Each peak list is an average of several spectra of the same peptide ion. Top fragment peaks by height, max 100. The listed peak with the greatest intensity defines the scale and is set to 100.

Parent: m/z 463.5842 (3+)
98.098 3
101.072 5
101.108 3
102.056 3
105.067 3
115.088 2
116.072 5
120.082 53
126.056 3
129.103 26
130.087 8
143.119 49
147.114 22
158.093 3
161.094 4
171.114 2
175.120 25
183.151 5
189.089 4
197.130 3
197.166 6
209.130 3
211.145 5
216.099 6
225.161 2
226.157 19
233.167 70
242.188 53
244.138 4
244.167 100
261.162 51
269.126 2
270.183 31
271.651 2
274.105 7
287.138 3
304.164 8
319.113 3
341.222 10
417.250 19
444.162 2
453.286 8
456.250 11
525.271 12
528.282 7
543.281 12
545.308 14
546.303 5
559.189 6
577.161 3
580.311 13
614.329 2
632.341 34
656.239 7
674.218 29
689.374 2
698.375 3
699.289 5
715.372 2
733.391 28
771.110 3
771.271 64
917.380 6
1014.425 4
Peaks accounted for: 175.120 y1 +R | 304.164 y2 +E | 417.250 y3 +L | 209.130 y3^2 | 545.308 y4 +Q | 632.341 y5 +S | 733.391 y6 +T | 171.114 b1 +[Carbamidomethyl]-L | 270.183 b2 +V | 341.222 b3 +A | 456.250 b4 +D | 543.281 b5 +S | 158.093 y1-NH3 | 287.138 y2-NH3 | 528.282 y4-NH3 | 614.329 y5-H2O | 715.372 y6-H2O | 525.271 b5-H2O | 143.119 a1 | 242.188 a2 | 274.105 internal ADS | 101.072 imm Q | 102.056 imm E | 546.303 y4 isotope
Best match: [Carbamidomethyl]-LVADSITSQLER
Confidence: 0.99
Alternatives: none
Modified residues: carbamidomethylation on the N-terminus | Chemical formula: C58H101N17O22 | Cleavages seen: 11 of 11 | Organism: Escherichia coli

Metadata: The sample was prepared from Escherichia coli. Fragmentation was done with HCD.